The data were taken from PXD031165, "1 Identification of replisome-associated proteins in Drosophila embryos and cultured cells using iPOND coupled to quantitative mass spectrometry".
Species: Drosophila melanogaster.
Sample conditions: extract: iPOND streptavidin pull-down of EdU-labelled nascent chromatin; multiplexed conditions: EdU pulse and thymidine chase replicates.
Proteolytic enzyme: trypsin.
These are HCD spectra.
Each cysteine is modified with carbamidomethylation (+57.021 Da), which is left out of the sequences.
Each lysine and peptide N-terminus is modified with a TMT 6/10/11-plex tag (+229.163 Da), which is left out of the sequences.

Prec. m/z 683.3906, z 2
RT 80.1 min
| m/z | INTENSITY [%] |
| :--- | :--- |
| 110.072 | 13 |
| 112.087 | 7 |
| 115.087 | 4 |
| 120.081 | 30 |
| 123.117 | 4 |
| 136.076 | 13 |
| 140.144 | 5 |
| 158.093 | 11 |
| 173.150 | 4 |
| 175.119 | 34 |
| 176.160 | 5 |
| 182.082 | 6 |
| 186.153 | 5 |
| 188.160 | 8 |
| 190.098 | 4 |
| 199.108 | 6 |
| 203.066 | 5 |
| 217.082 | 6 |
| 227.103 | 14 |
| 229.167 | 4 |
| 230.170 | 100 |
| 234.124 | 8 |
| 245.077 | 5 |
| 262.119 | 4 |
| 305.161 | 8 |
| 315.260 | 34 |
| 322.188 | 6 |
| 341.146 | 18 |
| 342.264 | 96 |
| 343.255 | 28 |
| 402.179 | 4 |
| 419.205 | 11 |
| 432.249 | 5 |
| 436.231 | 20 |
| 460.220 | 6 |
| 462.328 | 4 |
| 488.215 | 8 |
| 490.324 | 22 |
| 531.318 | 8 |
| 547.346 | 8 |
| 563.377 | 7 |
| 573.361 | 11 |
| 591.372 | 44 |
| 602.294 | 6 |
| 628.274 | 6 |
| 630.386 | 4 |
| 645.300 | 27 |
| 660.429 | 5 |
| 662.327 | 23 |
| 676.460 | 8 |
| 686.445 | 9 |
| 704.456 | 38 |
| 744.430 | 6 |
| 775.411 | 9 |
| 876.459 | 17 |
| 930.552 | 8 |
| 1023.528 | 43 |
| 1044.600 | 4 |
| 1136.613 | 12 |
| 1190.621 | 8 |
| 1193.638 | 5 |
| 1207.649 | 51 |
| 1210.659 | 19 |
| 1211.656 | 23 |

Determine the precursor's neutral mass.
Mass (neutral) 1364.767 Da, computed as (m/z − 1.00728) × 2.

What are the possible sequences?
IFTLPENFR
ID confidence: confident

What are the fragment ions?
230.17 -> intact tag; 591.37 -> b3; 1023.53 -> y8; 704.46 -> b4; 315.26 -> a1; 175.12 -> y1; 120.08 -> Imm-F; 343.26 -> b1; 645.30 -> y5-NH3; 662.33 -> y5; 490.32 -> b2; 436.23 -> y3; 341.15 -> internal PEN; 876.46 -> y7; 227.10 -> internal PE; 419.21 -> y3-NH3; 158.09 -> y1-NH3; 573.36 -> b3-H2O; 686.45 -> b4-H2O; 775.41 -> y6; 676.46 -> a4; 930.55 -> b6; 305.16 -> y2-NH3; 488.22 -> internal PENF; 234.12 -> internal NF-CO; 112.09 -> Imm-R-NH3; 563.38 -> a3; 322.19 -> y2; 199.11 -> internal PE-CO; 462.33 -> a2; 262.12 -> internal NF; 1044.60 -> b7

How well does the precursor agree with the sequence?
The error is +0.8 ppm, given a calculated m/z of 683.3900.

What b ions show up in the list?
b1, b2, b3, b4, b6 and b7.

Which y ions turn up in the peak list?
y1, y2, y3, y5, y6, y7 and y8.

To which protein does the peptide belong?
Persulfide dioxygenase ETHE1, mitochondrial (CG30022;CG30023, Q86PD3), residues 206 to 214.